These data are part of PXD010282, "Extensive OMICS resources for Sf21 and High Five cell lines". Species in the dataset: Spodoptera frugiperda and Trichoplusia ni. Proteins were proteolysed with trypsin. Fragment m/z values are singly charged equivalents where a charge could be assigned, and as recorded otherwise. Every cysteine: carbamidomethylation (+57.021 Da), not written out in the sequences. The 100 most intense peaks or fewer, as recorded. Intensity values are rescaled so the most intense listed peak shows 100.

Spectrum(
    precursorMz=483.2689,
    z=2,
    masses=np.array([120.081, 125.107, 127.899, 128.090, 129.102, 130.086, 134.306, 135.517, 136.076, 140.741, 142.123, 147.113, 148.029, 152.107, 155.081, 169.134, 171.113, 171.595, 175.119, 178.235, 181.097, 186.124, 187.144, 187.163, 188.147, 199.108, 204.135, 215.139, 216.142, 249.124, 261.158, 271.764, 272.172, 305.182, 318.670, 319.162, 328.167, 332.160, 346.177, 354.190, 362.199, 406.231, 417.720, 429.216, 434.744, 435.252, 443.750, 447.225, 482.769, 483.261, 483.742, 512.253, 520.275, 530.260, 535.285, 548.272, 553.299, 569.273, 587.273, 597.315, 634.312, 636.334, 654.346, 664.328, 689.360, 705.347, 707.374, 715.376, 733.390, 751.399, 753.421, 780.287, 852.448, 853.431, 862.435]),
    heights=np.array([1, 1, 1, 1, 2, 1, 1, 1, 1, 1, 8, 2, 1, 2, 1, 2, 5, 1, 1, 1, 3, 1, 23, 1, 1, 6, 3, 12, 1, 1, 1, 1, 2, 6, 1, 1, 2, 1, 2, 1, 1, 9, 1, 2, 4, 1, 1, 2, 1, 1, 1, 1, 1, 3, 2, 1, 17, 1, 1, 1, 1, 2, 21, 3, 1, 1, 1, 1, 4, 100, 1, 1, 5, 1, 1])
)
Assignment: ITPTFTTGK
Match confidence: high
Also possible: nothing close
Elemental formula: C44H72N10O14
Error: +0.3 ppm
Bonds covered: 8 of 8
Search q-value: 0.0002
Observed mass: 964.523 Da
Peaks accounted for: 120.081 immonium F, 129.102 y_1-H2O, 130.086 y_1-NH3, 147.113 y_1, 171.113 internal-TP-CO, 181.097 internal-TP-H2O, 186.124 y_2-H2O, 187.144 a_2, 188.147 a_2 13C, 199.108 internal-TP, 204.135 y_2, 215.139 b_2, 216.142 b_2 13C, 249.124 internal-TF, 305.182 y_3, 318.670 y_6-H2O 2+, 319.162 y_6-NH3 2+, 328.167 internal-PTF-H2O, 346.177 internal-PTF, 406.231 y_4, 417.720 y_8-H2O 2+, 447.225 internal-TPTF, 535.285 y_5-H2O, 548.272 internal-PTFTT, 553.299 y_5, 636.334 y_6-H2O, 654.346 y_6, 733.390 y_7-H2O, 751.399 y_7, 852.448 y_8